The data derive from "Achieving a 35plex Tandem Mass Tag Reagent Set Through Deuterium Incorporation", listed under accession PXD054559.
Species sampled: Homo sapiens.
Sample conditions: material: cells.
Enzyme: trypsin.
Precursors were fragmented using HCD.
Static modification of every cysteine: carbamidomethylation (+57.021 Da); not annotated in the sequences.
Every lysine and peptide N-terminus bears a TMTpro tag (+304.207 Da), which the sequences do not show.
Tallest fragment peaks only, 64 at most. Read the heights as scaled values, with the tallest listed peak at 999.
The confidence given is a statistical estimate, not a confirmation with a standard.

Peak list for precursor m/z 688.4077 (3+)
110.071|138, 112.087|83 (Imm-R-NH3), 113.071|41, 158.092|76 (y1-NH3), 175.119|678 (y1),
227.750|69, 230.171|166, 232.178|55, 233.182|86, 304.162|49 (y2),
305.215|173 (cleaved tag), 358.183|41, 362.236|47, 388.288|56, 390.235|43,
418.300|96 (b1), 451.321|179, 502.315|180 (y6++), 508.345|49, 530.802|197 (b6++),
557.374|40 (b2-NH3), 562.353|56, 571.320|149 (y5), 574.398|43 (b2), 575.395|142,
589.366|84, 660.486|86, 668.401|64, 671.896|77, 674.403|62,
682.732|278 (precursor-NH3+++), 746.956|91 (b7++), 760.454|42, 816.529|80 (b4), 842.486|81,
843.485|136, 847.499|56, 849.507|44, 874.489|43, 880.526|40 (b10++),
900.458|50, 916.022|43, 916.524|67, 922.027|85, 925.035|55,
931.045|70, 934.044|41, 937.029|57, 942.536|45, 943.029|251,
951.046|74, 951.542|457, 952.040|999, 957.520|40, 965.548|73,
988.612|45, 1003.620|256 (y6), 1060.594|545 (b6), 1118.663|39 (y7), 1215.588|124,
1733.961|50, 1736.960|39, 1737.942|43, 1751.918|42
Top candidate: LRLEEDKPAVER - 99%
Elemental formula: C78[13C]14H157N21[15N]4O27; Monoisotopic mass: 2062.2032 Da; Share of listed intensity explained: 40%; Cleavages seen: 8 of 11; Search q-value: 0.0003; Protein match: U3 small nucleolar RNA-associated protein 18 homolog (UTP18, Q9Y5J1); Position in protein: 78-89